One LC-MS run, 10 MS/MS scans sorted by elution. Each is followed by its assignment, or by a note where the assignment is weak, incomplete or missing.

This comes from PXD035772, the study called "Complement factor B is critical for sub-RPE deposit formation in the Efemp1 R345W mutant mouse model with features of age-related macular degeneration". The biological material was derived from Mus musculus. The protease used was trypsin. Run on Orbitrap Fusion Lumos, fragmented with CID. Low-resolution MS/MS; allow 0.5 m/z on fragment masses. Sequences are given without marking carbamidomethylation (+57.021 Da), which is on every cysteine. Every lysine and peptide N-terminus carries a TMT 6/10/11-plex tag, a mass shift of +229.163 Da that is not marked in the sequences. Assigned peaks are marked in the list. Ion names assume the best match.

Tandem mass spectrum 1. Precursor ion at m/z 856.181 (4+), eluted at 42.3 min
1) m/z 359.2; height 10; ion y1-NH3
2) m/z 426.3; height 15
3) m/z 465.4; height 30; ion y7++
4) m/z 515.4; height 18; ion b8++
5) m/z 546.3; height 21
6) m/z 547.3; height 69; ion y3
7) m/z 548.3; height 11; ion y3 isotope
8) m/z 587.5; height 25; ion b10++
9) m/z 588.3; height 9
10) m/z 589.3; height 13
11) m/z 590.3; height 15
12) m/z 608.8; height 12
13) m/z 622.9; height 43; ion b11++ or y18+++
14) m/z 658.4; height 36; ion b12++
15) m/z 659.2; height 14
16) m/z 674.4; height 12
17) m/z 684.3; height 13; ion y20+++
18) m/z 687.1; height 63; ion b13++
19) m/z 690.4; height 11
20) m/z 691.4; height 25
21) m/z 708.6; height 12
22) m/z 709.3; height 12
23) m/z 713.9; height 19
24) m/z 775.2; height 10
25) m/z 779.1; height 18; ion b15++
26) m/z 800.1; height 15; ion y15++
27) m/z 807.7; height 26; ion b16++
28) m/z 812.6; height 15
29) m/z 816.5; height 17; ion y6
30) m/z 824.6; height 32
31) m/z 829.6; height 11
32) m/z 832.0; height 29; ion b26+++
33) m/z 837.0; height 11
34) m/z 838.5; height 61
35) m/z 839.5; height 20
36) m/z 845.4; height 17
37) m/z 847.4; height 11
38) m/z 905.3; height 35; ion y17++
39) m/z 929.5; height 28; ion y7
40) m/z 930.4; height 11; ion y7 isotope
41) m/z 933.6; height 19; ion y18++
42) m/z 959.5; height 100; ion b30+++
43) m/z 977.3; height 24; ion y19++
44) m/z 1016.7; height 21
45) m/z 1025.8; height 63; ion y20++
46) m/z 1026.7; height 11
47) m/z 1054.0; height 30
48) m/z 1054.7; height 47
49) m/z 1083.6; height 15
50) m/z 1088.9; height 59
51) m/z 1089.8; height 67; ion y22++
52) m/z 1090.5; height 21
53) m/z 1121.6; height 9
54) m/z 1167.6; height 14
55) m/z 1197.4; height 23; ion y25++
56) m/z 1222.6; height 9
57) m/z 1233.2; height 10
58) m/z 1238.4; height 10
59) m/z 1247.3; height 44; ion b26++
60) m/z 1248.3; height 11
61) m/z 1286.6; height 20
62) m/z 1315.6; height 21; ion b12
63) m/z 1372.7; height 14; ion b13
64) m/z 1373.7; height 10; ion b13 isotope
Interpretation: GERGTP(+15.99)GESGAAGPSGPIGSRGPSGAP(+15.99)GPDGNK (0.30)

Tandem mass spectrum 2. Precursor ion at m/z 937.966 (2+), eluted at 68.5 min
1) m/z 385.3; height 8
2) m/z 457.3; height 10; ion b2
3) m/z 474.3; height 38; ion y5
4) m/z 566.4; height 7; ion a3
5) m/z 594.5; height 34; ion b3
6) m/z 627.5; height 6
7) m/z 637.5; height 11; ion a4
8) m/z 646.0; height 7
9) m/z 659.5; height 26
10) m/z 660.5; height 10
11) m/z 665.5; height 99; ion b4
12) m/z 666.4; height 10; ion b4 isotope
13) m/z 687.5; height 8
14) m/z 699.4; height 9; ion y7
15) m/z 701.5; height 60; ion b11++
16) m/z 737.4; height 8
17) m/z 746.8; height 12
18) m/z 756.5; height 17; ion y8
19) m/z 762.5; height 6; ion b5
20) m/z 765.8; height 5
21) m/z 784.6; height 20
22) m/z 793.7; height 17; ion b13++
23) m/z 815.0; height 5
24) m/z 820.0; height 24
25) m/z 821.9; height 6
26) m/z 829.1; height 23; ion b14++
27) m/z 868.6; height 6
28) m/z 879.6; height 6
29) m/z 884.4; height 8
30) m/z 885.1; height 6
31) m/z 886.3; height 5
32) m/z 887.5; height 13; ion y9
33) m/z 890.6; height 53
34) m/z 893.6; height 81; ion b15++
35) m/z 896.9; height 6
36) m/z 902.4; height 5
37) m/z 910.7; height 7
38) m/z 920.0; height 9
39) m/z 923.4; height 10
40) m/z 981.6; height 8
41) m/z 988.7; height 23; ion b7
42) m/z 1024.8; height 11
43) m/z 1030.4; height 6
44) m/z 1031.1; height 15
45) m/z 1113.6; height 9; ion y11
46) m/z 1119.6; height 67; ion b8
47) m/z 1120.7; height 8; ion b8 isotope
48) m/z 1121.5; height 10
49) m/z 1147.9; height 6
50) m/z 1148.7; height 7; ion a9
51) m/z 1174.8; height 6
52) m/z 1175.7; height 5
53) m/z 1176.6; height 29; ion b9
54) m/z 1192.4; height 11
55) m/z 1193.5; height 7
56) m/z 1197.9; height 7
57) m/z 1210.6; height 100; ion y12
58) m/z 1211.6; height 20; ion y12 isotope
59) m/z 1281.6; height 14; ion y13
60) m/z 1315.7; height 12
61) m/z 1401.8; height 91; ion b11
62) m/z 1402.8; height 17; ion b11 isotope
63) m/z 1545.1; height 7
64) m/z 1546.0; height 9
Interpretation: VQHAPPEMGPQPSAEA (0.99)

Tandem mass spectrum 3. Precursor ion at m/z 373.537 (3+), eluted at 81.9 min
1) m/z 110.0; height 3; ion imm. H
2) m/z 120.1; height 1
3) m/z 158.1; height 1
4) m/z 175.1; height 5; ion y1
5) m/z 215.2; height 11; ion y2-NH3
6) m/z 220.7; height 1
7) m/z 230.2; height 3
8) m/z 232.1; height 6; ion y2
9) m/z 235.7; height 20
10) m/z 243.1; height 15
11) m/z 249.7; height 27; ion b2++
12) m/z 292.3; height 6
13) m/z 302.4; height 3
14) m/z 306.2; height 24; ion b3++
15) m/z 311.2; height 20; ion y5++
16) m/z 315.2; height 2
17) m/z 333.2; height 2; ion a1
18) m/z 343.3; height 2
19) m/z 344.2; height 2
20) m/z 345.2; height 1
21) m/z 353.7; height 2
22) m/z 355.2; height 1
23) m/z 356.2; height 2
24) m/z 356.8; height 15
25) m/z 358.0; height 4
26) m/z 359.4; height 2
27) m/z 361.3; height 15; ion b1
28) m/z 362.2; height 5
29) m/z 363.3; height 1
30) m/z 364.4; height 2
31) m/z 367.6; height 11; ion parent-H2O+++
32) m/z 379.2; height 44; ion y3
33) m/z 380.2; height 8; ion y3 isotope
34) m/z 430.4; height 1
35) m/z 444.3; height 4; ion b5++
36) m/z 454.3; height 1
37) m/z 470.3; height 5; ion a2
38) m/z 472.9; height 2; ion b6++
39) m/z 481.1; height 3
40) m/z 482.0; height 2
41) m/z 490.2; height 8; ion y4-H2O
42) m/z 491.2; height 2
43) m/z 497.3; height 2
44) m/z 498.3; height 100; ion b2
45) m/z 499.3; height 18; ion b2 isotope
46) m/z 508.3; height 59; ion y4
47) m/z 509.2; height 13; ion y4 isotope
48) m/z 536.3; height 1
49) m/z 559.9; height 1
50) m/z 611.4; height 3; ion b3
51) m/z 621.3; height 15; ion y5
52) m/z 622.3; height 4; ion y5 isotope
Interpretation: MHLEFGR (0.99)

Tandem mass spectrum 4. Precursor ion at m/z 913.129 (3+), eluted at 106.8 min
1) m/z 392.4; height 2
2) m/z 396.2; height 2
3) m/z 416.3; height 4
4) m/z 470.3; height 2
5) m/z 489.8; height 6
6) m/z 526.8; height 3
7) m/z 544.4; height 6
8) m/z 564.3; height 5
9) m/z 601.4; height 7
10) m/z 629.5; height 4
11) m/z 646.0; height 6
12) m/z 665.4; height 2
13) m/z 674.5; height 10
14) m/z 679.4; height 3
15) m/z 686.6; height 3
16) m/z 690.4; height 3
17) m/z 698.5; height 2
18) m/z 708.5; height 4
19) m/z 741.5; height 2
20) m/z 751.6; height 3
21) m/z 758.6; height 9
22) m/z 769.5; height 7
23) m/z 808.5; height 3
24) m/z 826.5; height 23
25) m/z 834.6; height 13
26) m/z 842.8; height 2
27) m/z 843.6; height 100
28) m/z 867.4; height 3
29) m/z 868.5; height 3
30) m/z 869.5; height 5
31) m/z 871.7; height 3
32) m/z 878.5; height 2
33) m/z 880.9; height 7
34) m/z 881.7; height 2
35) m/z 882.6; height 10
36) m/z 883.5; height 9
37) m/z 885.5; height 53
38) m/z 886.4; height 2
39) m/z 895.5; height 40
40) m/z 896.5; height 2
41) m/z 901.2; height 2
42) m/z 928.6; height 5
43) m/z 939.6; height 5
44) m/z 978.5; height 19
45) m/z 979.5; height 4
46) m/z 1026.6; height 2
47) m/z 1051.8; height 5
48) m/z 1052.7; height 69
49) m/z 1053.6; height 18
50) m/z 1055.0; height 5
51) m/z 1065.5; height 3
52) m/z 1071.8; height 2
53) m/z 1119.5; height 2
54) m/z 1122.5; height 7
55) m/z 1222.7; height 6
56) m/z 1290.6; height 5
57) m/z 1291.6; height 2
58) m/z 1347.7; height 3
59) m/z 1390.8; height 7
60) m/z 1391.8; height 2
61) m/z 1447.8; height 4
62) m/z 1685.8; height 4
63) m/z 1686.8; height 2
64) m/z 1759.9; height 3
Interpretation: no confident match

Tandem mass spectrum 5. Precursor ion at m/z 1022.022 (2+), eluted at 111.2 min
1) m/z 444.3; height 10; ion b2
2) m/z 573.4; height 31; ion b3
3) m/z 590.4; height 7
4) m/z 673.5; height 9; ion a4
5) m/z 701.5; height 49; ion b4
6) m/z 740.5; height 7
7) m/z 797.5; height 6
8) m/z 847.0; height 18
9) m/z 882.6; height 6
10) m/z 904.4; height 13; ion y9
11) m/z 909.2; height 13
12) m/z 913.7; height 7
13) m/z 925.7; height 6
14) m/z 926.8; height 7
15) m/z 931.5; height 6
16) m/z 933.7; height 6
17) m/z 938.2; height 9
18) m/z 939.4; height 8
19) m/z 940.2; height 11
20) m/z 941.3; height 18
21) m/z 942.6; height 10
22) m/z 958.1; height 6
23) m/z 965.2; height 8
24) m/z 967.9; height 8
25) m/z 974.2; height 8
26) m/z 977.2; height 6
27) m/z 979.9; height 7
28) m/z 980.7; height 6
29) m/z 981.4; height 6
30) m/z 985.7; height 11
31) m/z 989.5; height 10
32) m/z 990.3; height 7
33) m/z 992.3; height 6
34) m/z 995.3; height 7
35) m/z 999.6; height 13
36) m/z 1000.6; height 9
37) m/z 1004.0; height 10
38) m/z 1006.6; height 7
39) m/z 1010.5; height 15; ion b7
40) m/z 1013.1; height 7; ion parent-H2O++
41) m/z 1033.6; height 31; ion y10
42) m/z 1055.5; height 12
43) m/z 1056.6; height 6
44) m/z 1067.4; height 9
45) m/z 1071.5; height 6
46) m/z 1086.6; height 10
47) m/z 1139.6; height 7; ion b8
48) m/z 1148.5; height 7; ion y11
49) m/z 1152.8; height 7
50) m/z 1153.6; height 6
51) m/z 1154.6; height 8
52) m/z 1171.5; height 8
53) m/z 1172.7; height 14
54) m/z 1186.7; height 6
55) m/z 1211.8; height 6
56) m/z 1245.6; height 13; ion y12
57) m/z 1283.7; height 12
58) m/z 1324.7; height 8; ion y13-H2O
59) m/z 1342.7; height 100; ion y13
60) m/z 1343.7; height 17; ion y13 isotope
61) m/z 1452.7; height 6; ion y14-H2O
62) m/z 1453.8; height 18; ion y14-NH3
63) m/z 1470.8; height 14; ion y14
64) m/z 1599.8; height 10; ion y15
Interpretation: TLEQPPDEAGSAAVCLR (0.90)

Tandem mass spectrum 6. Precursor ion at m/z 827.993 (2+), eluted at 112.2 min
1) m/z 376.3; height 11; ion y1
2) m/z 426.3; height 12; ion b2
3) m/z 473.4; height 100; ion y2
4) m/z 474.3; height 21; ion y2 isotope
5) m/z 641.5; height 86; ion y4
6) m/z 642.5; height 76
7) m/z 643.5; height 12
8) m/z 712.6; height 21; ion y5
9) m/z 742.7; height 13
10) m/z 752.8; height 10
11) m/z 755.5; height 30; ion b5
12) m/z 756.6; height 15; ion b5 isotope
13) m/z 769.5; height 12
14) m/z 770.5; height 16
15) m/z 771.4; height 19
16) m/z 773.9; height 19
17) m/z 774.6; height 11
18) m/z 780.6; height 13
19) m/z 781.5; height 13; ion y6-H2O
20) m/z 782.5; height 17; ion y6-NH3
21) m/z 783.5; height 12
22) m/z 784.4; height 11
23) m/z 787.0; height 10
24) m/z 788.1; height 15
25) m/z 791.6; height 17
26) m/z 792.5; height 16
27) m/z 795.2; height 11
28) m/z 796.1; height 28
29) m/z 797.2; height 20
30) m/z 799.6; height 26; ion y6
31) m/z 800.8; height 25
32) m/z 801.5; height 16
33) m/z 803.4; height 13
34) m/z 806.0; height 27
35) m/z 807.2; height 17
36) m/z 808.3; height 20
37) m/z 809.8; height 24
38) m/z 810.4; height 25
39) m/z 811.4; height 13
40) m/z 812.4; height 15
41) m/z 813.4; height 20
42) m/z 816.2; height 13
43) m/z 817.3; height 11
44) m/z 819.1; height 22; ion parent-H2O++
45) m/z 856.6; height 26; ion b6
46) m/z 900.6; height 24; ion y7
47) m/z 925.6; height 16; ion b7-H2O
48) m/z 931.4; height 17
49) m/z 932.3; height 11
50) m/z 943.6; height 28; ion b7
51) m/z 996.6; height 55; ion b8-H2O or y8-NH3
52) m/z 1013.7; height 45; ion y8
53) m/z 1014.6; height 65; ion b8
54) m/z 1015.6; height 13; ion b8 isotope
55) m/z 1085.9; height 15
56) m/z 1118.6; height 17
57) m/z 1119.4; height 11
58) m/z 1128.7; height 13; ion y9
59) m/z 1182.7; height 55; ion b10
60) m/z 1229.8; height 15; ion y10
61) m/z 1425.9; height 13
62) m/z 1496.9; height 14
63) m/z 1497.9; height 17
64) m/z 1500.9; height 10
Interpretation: PVTDLTSAPAPK (0.99)

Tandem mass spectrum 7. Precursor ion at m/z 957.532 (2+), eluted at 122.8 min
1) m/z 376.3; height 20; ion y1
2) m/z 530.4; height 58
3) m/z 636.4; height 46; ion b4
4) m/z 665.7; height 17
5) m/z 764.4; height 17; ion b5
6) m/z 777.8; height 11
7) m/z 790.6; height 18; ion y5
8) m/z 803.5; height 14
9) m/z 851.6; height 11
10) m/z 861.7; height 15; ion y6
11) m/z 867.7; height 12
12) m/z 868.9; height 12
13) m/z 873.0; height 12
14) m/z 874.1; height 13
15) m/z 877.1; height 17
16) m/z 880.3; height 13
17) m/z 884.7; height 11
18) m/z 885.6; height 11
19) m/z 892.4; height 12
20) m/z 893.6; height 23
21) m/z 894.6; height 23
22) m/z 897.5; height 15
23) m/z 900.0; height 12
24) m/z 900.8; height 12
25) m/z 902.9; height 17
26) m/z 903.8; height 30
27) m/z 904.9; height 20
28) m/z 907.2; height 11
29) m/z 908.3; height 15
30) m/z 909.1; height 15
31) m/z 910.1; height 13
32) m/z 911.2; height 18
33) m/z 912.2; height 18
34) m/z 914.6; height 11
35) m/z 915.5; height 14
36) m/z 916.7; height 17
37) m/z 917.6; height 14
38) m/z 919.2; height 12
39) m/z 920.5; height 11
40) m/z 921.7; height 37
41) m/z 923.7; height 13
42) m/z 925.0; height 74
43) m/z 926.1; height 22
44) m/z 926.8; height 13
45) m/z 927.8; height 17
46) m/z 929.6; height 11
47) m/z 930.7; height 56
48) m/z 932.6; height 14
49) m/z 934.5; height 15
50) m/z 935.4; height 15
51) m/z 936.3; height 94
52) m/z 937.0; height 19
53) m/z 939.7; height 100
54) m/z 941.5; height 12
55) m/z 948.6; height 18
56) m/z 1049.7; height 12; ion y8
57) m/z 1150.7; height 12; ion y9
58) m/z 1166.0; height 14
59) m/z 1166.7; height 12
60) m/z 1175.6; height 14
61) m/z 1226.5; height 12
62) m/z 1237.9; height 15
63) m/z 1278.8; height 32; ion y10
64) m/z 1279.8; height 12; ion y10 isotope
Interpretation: SFGDQTTSATLTVK (0.85)

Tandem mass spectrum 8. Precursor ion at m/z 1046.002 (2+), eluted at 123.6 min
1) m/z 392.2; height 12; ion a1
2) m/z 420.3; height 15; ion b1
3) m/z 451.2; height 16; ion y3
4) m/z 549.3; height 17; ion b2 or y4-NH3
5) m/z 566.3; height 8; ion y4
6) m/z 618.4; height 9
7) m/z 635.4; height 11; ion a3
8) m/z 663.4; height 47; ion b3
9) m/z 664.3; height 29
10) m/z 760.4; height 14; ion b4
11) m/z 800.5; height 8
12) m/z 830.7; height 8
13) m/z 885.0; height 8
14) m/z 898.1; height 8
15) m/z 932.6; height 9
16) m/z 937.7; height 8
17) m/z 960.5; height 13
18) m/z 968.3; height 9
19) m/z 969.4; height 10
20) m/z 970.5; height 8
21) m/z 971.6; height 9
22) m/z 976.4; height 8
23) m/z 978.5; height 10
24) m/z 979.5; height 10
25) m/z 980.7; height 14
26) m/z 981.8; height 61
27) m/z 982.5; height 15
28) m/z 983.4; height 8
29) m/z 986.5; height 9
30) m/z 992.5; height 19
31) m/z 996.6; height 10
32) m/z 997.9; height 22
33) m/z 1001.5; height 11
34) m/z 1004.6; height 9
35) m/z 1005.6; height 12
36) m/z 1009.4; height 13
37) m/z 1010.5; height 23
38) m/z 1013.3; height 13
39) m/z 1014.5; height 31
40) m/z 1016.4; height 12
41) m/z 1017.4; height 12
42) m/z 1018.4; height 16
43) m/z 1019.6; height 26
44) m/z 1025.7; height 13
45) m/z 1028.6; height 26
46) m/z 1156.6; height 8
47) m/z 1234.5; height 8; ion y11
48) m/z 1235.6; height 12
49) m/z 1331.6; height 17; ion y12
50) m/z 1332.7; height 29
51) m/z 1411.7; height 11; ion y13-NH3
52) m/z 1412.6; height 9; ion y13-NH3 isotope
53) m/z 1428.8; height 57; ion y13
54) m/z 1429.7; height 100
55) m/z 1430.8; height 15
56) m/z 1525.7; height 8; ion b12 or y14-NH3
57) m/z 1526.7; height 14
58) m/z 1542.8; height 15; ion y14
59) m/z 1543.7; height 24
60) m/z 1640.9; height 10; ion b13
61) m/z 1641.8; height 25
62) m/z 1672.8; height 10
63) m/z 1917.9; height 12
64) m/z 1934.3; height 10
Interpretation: W(+3.99)ENPPPSNAGLEDFER (0.40)

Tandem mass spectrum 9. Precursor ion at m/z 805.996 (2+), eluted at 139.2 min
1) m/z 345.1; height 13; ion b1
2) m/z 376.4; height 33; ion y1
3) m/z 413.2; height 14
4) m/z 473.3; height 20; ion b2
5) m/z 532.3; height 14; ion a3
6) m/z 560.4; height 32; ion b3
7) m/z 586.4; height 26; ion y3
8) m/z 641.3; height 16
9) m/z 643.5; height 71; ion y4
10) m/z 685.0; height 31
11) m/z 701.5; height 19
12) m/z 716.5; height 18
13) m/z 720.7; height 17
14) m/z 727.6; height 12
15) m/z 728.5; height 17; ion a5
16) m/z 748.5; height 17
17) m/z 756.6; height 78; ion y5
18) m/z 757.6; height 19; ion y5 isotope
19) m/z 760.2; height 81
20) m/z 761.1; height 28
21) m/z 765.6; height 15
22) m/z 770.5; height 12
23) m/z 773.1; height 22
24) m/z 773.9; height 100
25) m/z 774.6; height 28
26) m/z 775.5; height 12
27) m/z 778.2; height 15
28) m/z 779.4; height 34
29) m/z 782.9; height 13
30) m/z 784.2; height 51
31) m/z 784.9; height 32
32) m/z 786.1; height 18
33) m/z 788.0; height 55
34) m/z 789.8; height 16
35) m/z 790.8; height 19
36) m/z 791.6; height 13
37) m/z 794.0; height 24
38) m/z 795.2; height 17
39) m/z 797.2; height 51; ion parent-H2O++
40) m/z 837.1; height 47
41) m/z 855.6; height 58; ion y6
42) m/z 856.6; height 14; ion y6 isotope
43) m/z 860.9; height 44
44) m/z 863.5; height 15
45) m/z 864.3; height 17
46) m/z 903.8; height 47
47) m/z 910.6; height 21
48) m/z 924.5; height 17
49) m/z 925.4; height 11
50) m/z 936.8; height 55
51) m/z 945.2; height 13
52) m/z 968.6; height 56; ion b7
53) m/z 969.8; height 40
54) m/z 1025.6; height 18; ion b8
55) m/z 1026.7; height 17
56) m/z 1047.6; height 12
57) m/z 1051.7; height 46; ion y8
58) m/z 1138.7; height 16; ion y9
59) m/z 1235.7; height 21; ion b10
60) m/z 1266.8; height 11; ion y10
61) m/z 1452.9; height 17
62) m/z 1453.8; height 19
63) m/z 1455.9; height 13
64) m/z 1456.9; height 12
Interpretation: N(+0.98)QSPVVLGPIK (0.98)

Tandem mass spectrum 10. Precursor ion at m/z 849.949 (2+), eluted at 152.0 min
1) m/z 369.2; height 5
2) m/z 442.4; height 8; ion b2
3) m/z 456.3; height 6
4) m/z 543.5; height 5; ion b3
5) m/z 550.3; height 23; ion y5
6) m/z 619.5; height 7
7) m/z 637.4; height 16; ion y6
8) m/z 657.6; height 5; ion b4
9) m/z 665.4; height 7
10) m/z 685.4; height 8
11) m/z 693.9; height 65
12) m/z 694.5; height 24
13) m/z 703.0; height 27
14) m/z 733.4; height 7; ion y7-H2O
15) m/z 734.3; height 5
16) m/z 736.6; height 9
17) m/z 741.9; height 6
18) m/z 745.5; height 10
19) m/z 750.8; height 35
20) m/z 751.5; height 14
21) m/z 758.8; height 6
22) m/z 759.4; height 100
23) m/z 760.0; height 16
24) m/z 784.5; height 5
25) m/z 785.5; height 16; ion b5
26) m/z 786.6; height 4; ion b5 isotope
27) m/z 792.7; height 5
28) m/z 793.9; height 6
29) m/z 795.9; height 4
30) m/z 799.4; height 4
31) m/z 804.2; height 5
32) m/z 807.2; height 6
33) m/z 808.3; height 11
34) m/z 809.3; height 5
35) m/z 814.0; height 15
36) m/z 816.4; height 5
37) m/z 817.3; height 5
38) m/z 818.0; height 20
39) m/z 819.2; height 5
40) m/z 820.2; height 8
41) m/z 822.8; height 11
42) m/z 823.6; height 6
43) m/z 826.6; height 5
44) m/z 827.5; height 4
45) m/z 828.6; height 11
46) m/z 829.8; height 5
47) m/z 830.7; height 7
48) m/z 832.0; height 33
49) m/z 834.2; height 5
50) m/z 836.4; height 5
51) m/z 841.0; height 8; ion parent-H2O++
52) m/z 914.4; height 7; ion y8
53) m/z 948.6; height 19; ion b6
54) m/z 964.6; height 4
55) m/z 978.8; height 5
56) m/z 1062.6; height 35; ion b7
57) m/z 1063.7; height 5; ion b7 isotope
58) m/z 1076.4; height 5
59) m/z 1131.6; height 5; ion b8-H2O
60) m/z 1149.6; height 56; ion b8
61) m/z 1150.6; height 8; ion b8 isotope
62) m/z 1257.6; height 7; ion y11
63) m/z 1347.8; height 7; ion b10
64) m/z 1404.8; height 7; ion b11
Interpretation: VITNQYNSPTGLY (0.99)